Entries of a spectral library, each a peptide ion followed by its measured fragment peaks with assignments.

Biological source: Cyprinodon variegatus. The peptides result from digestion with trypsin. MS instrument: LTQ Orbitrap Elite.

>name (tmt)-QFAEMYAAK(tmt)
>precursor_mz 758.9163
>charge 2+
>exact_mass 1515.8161
136.076   2.34 "imm Y"
173.150   6.08
186.153   6.40
188.160   3.94
219.113   3.40
230.170   50.93 "cleaved tag"
247.197   4.77
251.248   58.11
253.242   48.95
255.249   100.00
255.261   39.79
257.256   34.57
257.268   30.83
261.268   22.77
330.234   17.53 "a1"
348.156   4.47 "FAE internal"
351.312   2.16
358.229   27.10 "b1"
376.276   11.94 "y1"
405.219   2.41
447.313   10.14 "y2"
477.302   7.38 "a2"
505.297   13.79 "b2"
518.350   8.67 "y3"
548.342   3.40 "a3"
576.334   11.37 "b3"
677.383   7.40 "a4"
681.413   6.61 "y4"
705.377   23.52 "b4"
808.423   3.53 "a5"
812.454   5.68 "y5"
836.418   12.82 "b5"
941.498   3.81 "y6"
971.486   3.01 "a6"
999.481   7.07 "b6"
1012.535   3.85 "y7"
1070.518   5.91 "b7"
1160.601   2.31
1361.703   5.22
1516.822   7.58 "precursor"
ID confidence: 99%

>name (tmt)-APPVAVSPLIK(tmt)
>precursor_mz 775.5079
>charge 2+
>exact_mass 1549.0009
167.118   6.16 "PP-CO internal"
169.133   9.46 "PV-CO internal"
173.150   5.83
186.153   7.40
188.160   5.92
195.113   9.89 "PP internal"
197.129   12.68 "PV internal"
230.170   100.00 "cleaved tag"
251.248   46.70
253.242   41.48
255.249   83.40
255.261   40.65
257.255   18.13
257.268   25.95
261.268   15.76
268.166   21.56 "PVA internal"
273.213   50.54 "a1"
294.182   15.99 "PPV internal"
298.176   5.79 "SPL internal"
301.208   56.20 "b1"
365.219   41.21 "PPVA internal"
376.276   33.13 "y1"
398.260   8.75 "b2"
429.090   5.46
436.292   9.45
464.287   16.85 "PPVAV internal"
489.360   19.21 "y2"
551.319   14.31 "PPVAVS internal"
594.384   5.53 "b4"
665.417   22.36 "b5"
699.496   64.01 "y4"
733.461   5.93
761.455   6.67
764.485   5.50 "b6"
786.528   39.65 "y5"
851.515   6.14 "b7"
885.597   14.55 "y6"
956.633   22.75 "y7"
1152.753   7.94 "y9"
1249.805   33.84 "y10"
ID confidence: 99%

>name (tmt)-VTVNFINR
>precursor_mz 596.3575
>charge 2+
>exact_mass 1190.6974
110.071   8.87
112.087   6.70 "imm R-NH3"
120.081   31.88 "imm F"
158.093   7.36 "y1-NH3"
173.128   7.32
175.119   30.98 "y1"
201.124   9.46
230.170   76.37 "cleaved tag"
234.124   6.31
248.181   9.68
251.248   73.24
253.242   75.15
255.109   7.21
255.249   100.00
255.261   47.05
257.255   40.21
257.268   29.20
261.269   21.44
262.119   10.12
272.136   14.21 "y2-NH3"
289.162   6.72 "y2"
301.244   18.48 "a1"
315.167   15.30 "TVN internal"
329.239   19.10 "b1"
375.204   6.23 "NFI internal"
430.287   26.32 "b2"
485.279   8.77
529.354   22.97 "b3"
615.402   6.32 "a4"
643.397   65.48 "b4"
646.329   7.17 "y5-NH3"
663.357   7.47 "y5"
762.413   6.26
762.476   10.97 "a5"
790.466   22.72 "b5"
863.472   21.75 "y7"
962.548   7.91
1034.576   27.47
1036.588   56.30
1191.702   34.91 "precursor"
ID confidence: 99%

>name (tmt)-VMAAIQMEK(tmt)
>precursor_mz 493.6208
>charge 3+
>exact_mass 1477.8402
101.071   14.00 "imm Q"
110.071   5.91
167.082   7.15
175.119   26.00
230.170   41.50 "cleaved tag"
251.247   47.61
255.249   63.87
255.261   44.53
257.255   22.45
257.268   19.73
261.268   15.00
301.244   7.52 "a1"
304.690   6.24
315.177   7.14
329.239   21.01 "b1"
331.218   18.99
359.213   9.42
367.231   6.84
376.276   28.22 "y1"
429.089   14.36
460.280   38.96 "b2"
472.296   24.15
503.322   10.68 "a3"
505.319   32.03 "y2"
514.371   6.78
531.316   95.26 "b3"
574.359   11.82 "a4"
585.380   43.77
602.354   100.00 "b4"
627.455   7.29
636.360   27.95 "y3"
698.464   15.80
715.437   11.00 "b5"
747.388   14.31 "y4-NH3"
828.530   16.13
830.542   29.64
843.492   5.99 "b6"
985.661   76.46
1315.408   6.63
1435.562   6.27
ID confidence: 99%

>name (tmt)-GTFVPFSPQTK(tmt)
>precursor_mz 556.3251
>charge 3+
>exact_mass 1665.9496
110.071   24.52
120.081   62.26 "imm F"
131.657   14.61
217.134   17.15
230.170   85.06 "cleaved tag"
248.181   64.99
251.248   73.39
253.242   75.15
255.248   90.28
255.261   54.25
257.255   21.51
257.267   30.88
261.269   32.91
343.254   17.46
345.197   33.94
376.275   33.52 "y1"
388.239   30.86 "b2"
429.087   18.38
477.323   71.29 "y2"
487.308   17.04
507.313   43.60 "a3"
535.307   99.27 "b3"
561.326   15.10
587.371   18.92 "y3-H2O"
588.354   20.19 "y3-NH3"
589.320   27.10
605.379   43.29 "y3"
629.773   14.66
634.375   100.00 "b4"
702.433   35.74 "y4"
807.427   33.13
815.880   17.50
888.201   16.55
1243.155   17.00
1246.848   15.67
1380.556   15.22
1480.028   16.35
1488.422   20.32
1501.721   18.27
1503.224   16.99
ID confidence: 99%

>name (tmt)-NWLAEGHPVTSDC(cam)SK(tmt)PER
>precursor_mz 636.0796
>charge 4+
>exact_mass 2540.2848
110.071   100.00 "imm H"
169.134   31.59
175.119   19.68 "y1"
230.170   64.45 "cleaved tag"
248.182   15.42
251.248   92.04
253.242   77.83
255.249   97.31
255.261   38.40
257.256   80.91
257.268   26.07
259.262   23.73
259.276   18.66
344.215   17.59 "b1"
376.278   16.96
429.090   39.82
444.605   30.35
445.768   9.70
521.855   13.76
530.292   38.79 "b2"
627.897   33.50
643.376   32.81 "b3"
654.826   32.30 "y9²⁺"
704.361   18.12 "y10²⁺"
714.415   16.98 "b4"
752.885   38.53 "y11²⁺"
771.515   12.32
843.459   14.06 "b5"
868.172   10.70
900.479   50.15 "b6"
1006.546   10.11
1034.483   10.61
1114.696   9.72
1209.482   11.40
1264.997   9.71
1276.840   9.78
1356.526   11.47
1408.714   31.76
1494.513   10.58
1861.155   11.18
ID confidence: 99%